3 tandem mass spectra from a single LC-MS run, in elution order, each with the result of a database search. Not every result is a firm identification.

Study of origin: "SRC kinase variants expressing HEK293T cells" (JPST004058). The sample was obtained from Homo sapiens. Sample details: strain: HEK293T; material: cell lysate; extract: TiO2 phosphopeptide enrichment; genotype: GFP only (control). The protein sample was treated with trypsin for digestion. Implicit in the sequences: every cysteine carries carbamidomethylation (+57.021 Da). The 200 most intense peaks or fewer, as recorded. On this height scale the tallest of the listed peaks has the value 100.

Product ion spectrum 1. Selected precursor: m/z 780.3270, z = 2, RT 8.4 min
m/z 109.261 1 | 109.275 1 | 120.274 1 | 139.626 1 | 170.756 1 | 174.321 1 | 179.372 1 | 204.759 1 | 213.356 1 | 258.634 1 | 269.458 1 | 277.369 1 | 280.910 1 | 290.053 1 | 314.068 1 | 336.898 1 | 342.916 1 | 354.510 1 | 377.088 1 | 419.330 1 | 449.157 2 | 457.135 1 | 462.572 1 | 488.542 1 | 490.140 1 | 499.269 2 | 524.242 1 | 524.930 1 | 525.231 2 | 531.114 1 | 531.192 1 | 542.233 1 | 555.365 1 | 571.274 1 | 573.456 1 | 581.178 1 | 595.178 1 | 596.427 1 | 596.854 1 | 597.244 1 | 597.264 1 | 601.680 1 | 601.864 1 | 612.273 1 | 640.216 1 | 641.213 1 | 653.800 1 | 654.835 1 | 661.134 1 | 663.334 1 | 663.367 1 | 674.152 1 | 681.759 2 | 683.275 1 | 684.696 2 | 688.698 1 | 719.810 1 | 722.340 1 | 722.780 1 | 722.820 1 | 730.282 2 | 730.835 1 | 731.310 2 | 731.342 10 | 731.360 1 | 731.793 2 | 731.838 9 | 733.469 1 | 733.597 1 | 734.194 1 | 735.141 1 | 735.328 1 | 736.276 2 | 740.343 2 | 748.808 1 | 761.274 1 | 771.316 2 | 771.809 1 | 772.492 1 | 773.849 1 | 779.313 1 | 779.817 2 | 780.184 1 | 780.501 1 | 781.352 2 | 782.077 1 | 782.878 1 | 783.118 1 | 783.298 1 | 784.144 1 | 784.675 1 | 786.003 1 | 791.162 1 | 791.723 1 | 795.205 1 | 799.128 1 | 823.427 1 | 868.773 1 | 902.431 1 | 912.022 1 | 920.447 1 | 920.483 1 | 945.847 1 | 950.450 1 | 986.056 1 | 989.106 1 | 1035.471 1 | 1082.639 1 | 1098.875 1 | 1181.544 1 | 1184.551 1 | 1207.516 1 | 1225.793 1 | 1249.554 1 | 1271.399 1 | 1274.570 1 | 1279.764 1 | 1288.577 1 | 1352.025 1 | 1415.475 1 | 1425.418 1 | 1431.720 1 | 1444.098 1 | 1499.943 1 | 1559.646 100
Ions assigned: 663.334 (y6+), 920.447 (y8+), 1035.471 (y9+), 640.216 (b6+), 449.157 (b8++), 902.431 (y8-H2O+), 542.233 (b6-H3PO4+), 731.342 (precursor-H3PO4++), 771.316 (precursor-H2O++), 1559.646 (precursor+), 731.838 (precursor-H3PO4++ 13C)
Proposed sequence: RGSGS[+79.9663]DQESQSVSR, uncertain, 40%; RGS[+79.9663]GSDQESQSVSR, outside chance, 20%
Positional isomers that this scan does not fully resolve.

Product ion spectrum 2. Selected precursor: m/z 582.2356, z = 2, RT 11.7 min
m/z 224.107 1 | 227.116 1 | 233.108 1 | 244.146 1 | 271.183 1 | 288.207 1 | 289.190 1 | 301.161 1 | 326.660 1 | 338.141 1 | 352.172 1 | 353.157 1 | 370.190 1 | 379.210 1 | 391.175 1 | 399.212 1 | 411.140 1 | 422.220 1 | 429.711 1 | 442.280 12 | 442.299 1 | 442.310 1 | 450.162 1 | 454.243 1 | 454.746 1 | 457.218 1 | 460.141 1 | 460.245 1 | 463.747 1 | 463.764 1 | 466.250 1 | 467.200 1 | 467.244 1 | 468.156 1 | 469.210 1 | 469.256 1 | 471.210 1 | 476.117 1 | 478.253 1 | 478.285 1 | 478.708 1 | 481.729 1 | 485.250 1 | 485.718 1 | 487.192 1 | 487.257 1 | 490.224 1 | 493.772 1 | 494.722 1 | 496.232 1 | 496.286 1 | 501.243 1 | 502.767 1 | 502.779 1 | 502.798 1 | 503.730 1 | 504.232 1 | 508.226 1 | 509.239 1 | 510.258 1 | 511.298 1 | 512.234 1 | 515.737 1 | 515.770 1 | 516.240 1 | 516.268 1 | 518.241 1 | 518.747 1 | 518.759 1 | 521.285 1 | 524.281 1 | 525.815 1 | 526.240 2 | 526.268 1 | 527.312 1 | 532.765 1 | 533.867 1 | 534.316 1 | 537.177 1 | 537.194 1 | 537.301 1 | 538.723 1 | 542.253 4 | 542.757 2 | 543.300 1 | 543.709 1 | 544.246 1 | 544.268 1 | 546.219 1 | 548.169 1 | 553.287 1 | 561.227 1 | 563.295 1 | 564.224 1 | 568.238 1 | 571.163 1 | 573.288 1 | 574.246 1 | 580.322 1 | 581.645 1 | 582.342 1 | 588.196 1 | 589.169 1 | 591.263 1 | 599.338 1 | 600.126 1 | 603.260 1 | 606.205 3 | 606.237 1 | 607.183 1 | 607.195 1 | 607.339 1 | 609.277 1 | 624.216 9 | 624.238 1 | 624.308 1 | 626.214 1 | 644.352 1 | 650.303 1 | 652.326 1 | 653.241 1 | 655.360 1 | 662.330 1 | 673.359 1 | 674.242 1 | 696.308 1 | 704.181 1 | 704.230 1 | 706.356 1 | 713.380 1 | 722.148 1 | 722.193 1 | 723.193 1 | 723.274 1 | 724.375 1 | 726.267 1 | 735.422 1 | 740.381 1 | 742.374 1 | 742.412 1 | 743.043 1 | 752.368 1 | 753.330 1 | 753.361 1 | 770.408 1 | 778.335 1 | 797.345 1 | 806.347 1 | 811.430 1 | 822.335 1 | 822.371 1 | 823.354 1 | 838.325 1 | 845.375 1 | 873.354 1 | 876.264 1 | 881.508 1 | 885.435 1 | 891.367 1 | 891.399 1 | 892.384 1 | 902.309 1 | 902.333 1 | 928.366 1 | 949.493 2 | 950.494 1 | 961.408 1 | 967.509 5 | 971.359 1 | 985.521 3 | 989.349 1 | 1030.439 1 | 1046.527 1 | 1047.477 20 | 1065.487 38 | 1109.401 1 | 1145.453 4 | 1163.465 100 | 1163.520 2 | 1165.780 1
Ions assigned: 288.207 (y2+), 442.280 (y4+), 609.277 (y5+), 696.308 (y6+), 753.330 (y7+), 411.140 (b3+), 468.156 (b4+), 722.193 (b6+), 876.264 (b8+), 989.349 (b9+), 511.298 (y5-H3PO4+), 591.263 (y5-H2O+), 655.360 (y7-H3PO4+), 742.374 (y8-H3PO4+), 822.335 (y8-H2O+), 490.224 (y9-NH3++), 370.190 (b4-H3PO4+), 457.218 (b5-H3PO4+), 537.177 (b5-H2O+), 624.216 (b6-H3PO4+), 704.181 (b6-H2O+), 891.367 (b9-H3PO4+), 1163.465 (precursor+), 723.193 (b6+ 13C)
Proposed sequence: S[+79.9663]RSGSS[+79.9663]PGLR, outside chance, 35%; SRS[+79.9663]GSS[+79.9663]PGLR, outside chance, 15%
Positional isomers that this scan does not fully resolve.

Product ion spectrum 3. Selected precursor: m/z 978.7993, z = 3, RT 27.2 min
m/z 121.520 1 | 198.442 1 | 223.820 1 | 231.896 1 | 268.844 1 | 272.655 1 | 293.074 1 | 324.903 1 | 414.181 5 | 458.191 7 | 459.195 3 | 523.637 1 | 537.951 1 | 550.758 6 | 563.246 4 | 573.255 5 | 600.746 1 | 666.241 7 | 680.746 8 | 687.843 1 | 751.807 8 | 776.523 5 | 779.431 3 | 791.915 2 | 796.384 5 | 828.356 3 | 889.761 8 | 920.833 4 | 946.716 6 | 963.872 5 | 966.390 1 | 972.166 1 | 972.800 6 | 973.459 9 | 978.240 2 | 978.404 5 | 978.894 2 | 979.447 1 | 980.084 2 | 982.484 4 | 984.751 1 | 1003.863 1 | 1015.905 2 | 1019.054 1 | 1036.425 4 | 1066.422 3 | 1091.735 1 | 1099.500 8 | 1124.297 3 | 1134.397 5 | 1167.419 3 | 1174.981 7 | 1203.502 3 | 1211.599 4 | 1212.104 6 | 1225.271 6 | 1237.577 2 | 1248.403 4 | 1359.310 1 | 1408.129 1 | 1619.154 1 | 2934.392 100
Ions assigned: 458.191 (b5+), 796.384 (b9+), 1203.502 (b12+), 972.800 (precursor-H2O+++), 2934.392 (precursor+), 459.195 (b5+ 13C)
Proposed sequence: EAAGEGPALYEDPPDQKTS[+79.9663]PSGKPATLK, outside chance, 30%; EAAGEGPALYEDPPDQKTSPSGKPAT[+79.9663]LK, outside chance, 10%; EAAGEGPALYEDPPDQKTSPS[+79.9663]GKPATLK, outside chance, 10%
Positional isomers that this scan does not fully resolve.